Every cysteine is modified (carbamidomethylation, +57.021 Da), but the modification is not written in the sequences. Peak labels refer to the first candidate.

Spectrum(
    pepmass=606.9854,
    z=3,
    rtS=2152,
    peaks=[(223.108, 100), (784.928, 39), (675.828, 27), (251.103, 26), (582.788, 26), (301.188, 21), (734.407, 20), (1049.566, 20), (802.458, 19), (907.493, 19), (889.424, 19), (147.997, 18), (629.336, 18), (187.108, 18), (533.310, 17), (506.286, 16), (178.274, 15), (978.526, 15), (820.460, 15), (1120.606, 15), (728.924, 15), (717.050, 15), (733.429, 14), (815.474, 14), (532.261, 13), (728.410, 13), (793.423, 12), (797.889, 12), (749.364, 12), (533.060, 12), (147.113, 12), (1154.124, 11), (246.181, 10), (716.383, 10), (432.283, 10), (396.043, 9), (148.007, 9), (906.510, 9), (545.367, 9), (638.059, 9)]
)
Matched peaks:
147.113: y1
246.181: y2
432.283: y4
545.367: y5
733.429: y7
820.460: y8
907.493: y9
978.526: y10
1049.566: y11
1120.606: y12
629.336: y13^2
734.407: y15^2
784.928: y16^2
251.103: b2
802.458: y8-H2O
223.108: a2
187.108: int. SV
Shortlist: {"SYTPLHAAASSGMISVVK": "99%"}
PTMs: none
Molecular formula: C80H131N21O25S
Calculated mass: 1817.9346 Da
Mass error: -0.1 ppm
Explained intensity: 53%
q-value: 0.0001
Observed mass: 1817.934 Da
Order taken from the database: S1-Y2, P4-L5, G12-M13, S15-V16

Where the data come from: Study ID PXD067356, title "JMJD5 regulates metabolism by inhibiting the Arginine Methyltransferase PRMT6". Species listed for the study: Homo sapiens and Mus musculus. Recorded for this sample: genotype: JMJD5 wild type. Digest: trypsin. Which instrument and fragmentation? Orbitrap Fusion Lumos and HCD.